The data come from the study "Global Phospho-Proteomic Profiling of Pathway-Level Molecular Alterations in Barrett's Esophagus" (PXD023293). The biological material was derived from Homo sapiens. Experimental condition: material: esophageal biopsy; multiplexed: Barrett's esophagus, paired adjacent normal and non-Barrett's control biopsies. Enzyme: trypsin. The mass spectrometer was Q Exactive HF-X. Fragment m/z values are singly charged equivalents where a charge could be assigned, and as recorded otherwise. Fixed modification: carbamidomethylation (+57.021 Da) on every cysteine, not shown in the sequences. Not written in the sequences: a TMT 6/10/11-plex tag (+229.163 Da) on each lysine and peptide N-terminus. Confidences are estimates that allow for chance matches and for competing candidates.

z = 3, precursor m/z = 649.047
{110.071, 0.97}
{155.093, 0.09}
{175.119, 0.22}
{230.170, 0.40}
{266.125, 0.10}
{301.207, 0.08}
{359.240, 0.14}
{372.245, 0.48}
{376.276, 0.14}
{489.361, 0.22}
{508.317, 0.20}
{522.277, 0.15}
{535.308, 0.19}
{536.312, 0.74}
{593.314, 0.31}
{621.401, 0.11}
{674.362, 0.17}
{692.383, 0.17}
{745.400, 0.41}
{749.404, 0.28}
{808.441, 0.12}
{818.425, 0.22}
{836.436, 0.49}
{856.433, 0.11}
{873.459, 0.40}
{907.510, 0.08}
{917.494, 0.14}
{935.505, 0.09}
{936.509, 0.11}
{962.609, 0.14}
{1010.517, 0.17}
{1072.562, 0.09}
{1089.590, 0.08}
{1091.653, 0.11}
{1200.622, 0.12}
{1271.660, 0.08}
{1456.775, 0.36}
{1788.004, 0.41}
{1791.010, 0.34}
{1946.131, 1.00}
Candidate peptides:
- FKVEESYDLK (prob. 0.90)
PTMs: only the fixed ones
Chemical formula: C82[13C]12H148N15[15N]3O25
Matched intensity: 15%
From protein: Serpin B3 (SERPINB3, P29508)
Precursor neutral mass: 1944.119 Da
Order not fixed by the main ion series: F1-E4, S6-D8
Peak assignments: 230.17 [intact tag], 1456.78 [b8], 489.36 [y2], 376.28 [y1], 359.24 [b2-NH3 2+], 962.61 [b4], 1091.65 [b5]